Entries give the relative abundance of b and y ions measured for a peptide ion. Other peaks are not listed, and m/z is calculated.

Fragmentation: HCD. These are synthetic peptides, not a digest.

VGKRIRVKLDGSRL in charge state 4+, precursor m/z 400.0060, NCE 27
132.102 15 y1
157.097 10 b2
216.632 13 y4++
274.145 21 y5++
288.203 18 y2
313.219 15 b8+++
330.687 16 y6++
350.913 133 b9+++
355.743 16 b6++
375.235 97 y3
386.244 15 y10+++
389.256 449 b10+++
405.277 18 b7++
408.263 24 b11+++
432.257 572 y4
438.277 9 y11+++
441.293 8 b4
469.325 283 b8++
480.976 49 y12+++
489.307 13 b13+++
499.983 999 y13+++
525.867 105 b9++
547.283 239 y5
578.862 12 y10++
583.380 28 b10++
660.367 18 y6

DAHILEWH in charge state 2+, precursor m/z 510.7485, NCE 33
156.077 999 y1
187.071 17 b2
219.111 1 b4++
324.130 663 b3
342.156 316 y2
417.716 441 y6++
433.214 2 b7++
437.214 182 b4
453.235 60 y7++
471.199 73 y3
550.298 73 b5
584.283 176 y4
679.341 124 b6
697.367 130 y5
834.426 13 y6
865.420 13 b7

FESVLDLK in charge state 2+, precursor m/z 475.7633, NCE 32
147.113 162 y1
260.197 498 y2
277.118 361 b2
364.150 75 b3
375.224 216 y3
463.219 9 b4
488.308 258 y4
587.376 99 y5
674.408 999 y6
803.451 273 y7

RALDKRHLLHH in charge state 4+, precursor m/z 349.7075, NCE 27
156.077 583 y1
203.614 4 y3++
228.146 76 b2
247.489 5 b6+++
260.156 59 y4++
271.493 5 y6+++
293.136 67 y2
293.175 44 b7+++
314.191 530 y7+++
328.685 25 y5++
330.870 30 b8+++
341.230 51 b3
352.533 7 y8+++
368.565 16 b9+++
370.730 91 b6++
406.220 107 y3
406.736 42 y6++
413.907 5 y10+++
414.251 139 b10+++
439.259 78 b7++
456.257 999 b4
470.783 35 y7++
495.801 78 b8++
519.304 49 y4
528.297 34 y8++
552.343 192 b9++
584.352 9 b5
584.839 4 y9++
620.873 5 b10++
656.363 4 y5
740.453 15 b6

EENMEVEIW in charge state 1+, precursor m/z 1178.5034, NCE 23
373.135 39 b3
504.176 87 b4
546.292 27 y4
633.218 319 b5
732.287 466 b6
861.329 817 b7
974.414 999 b8

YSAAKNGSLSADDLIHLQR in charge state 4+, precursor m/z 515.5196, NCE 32
175.119 322 y1
251.103 280 b2
277.164 336 y4++
303.178 205 y2
333.706 122 y5++
390.248 124 y6++
416.262 415 y3
447.761 278 y7++
505.275 297 y8++
513.602 37 y14+++
540.793 286 y9++
553.320 999 y4
556.301 246 y15+++
579.980 242 y16+++
584.309 905 y10++
603.659 507 y17+++
632.669 859 y18+++
635.315 77 b6
640.852 152 y11++
666.405 387 y5
684.367 55 y12++
712.878 200 y13++
769.900 254 y14++
833.947 73 y15++
894.516 86 y7
1009.543 125 y8
1080.580 80 y9
1167.612 81 y10

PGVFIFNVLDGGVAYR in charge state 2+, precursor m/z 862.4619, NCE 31
155.081 287 b2
175.119 77 y1
254.150 542 b3
338.182 25 y2
401.218 569 b4
409.219 51 y3
514.302 275 b5
565.309 38 y5
622.331 448 y6
661.371 134 b6
662.356 26 y12++
737.358 258 y7
775.414 44 b7
850.442 513 y8
874.482 82 b8
949.510 295 y9
987.566 32 b9
1063.553 480 y10
1102.593 61 b10
1210.621 999 y11
1323.706 364 y12
1470.774 263 y13
1626.864 45 y15

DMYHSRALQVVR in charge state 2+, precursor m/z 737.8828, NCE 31
175.119 251 y1
247.075 24 b2
274.187 15 y2
373.256 14 y3
464.788 18 y8++
501.314 19 y4
533.317 32 y9++
547.197 31 b4
551.759 112 b9++
601.293 94 b10++
614.398 15 y5
614.849 35 y10++
634.229 10 b5
650.827 39 b11++
680.369 999 y11++
685.436 52 y6
790.330 23 b6
928.569 8 y8
974.451 15 b8
1102.510 19 b9
1201.578 26 b10
1300.647 83 b11

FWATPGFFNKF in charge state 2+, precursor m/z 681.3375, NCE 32
166.086 40 y1
294.181 108 y2
334.155 763 b2
405.192 228 b3
408.224 147 y3
428.721 64 y7++
479.245 20 y8++
506.240 70 b4
555.293 114 y4
598.798 27 b10++
603.293 41 b5
702.361 41 y5
759.382 80 y6
856.435 999 y7
957.483 221 y8
1028.520 352 y9
1214.599 16 y10

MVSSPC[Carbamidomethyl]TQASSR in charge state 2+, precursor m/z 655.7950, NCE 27
175.119 15 y1
231.116 458 b2
262.151 13 y2
318.148 123 b3
349.183 57 y3
405.180 70 b4
405.182 70 y7++
420.220 58 y4
453.709 803 y8++
497.225 184 y9++
540.741 77 y10++
548.279 63 y5
590.275 55 y11++
649.326 90 y6
809.357 95 y7
906.410 999 y8
993.442 246 y9
1080.474 989 y10
1179.542 61 y11

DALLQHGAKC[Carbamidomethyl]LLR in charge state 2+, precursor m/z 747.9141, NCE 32
175.119 534 y1
187.071 260 b2
288.203 66 y2
300.155 788 b3
413.239 216 b4
477.769 405 y8++
541.298 92 b5
541.798 81 y9++
561.318 186 y4
598.340 410 y10++
654.882 190 y11++
678.357 114 b6
689.413 114 y5
690.401 999 y12++
735.378 84 b7
760.450 96 y6
817.471 747 y7
954.530 898 y8
1082.589 477 y9
1195.673 143 y10
1207.625 53 b11
1320.709 56 b12